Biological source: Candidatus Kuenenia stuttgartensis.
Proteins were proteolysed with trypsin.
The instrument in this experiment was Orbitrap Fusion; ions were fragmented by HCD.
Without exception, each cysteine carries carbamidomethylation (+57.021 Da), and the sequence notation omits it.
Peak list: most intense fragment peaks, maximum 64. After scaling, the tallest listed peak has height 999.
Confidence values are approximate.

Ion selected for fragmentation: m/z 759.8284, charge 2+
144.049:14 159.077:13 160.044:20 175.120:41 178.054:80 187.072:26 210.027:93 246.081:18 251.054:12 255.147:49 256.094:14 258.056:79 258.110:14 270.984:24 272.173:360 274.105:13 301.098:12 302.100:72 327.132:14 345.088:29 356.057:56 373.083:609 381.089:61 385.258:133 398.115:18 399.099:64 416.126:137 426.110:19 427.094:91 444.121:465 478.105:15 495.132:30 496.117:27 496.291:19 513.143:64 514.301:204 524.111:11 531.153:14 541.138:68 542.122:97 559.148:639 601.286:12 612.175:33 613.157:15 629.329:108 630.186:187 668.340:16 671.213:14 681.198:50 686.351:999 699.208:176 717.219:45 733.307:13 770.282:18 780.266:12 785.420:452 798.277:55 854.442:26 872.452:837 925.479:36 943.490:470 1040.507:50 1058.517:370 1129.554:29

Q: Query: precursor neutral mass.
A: 1517.642 Da, calculated as (m/z − 1.00728) × 2.

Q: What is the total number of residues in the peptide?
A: Its length is 14 residues.

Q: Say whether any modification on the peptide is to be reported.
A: Nope.

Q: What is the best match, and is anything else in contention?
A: CNDADASVGDELPR, probability 99%

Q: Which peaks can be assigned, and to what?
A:
int AS: 159.077
y1: 175.120
int DA: 187.072
y2-NH3: 255.147
int DAS-H2O: 256.094
b2-NH3: 258.056
int ADA: 258.110
y2: 272.173
int DAS: 274.105
int DAD: 302.100
b3-NH3: 373.083
y3: 385.258
b4-NH3: 444.121
y4-H2O: 496.291
y4: 514.301
b5-NH3: 559.148
y5: 629.329
b6-NH3: 630.186
y6-H2O: 668.340
y6: 686.351
b7-NH3: 717.219
y7: 785.420
y8-H2O: 854.442
y8: 872.452
y9-H2O: 925.479
y9: 943.490
y10-H2O: 1040.507
y10: 1058.517
y11: 1129.554

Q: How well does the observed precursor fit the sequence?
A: Compared with the calculated m/z (759.8281), the error amounts to +0.4 ppm.

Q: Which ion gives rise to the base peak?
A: m/z 686.351 represents y6, namely the last 6 residues (GDELPR), charge 1+.

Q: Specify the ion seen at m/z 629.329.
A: The ion y5 accounts for m/z 629.329: the last 5 residues (DELPR), charge 1+.

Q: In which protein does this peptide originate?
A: Hemerythrin HHE cation binding domain protein (KsCSTR_40340, Q1Q7N9, Kuenenia stuttgartiensis), residues 233 to 246.